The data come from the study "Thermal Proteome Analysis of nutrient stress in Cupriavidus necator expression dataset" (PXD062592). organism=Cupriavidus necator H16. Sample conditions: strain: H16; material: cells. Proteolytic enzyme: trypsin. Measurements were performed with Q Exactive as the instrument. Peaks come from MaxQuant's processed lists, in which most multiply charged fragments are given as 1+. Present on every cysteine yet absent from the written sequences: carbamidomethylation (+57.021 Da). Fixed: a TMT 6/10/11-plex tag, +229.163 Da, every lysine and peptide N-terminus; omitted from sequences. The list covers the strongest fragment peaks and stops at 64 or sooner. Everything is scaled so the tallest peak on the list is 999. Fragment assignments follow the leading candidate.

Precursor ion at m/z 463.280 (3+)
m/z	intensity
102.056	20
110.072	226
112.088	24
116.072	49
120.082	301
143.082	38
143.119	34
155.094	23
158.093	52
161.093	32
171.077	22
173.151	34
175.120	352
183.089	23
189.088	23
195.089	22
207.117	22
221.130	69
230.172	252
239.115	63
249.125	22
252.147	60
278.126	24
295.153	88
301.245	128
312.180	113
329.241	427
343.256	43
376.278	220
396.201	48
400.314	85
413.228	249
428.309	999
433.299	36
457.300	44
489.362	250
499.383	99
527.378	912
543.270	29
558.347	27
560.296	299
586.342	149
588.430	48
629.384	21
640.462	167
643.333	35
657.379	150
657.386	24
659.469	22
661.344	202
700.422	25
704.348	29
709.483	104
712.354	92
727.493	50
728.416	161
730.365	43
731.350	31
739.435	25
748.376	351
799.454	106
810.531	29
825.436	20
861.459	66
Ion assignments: 175.120 -> y1, 312.180 -> y2, 413.228 -> y3, 207.117 -> y3(2+), 560.296 -> y4, 661.344 -> y5, 748.376 -> y6, 861.459 -> y7, 329.241 -> b1, 428.309 -> b2, 527.378 -> b3, 640.462 -> b4, 727.493 -> b5, 158.093 -> y1-NH3, 295.153 -> y2-NH3, 396.201 -> y3-NH3, 543.270 -> y4-NH3, 643.333 -> y5-H2O, 730.365 -> y6-H2O, 731.350 -> y6-NH3, 709.483 -> b5-H2O, 810.531 -> b6-H2O, 301.245 -> a1, 400.314 -> a2, 499.383 -> a3, 161.093 -> ST-CO internal, 171.077 -> ST-H2O internal, 189.088 -> ST internal, 221.130 -> TF-CO internal, 239.115 -> TH internal, 249.125 -> TF internal, 110.072 -> imm. H, 112.088 -> imm. R-NH3, 120.082 -> imm. F, 230.172 -> tag ion
Assignment: VVVLSTFTHR - secure, 99%
Backbone bonds with an ion: 9 of 9
Protein match: Periplasmic nitrate reductase (napA, P39185)
Location: 241-250
Protein's organism: Cupriavidus necator
Order taken from the database: none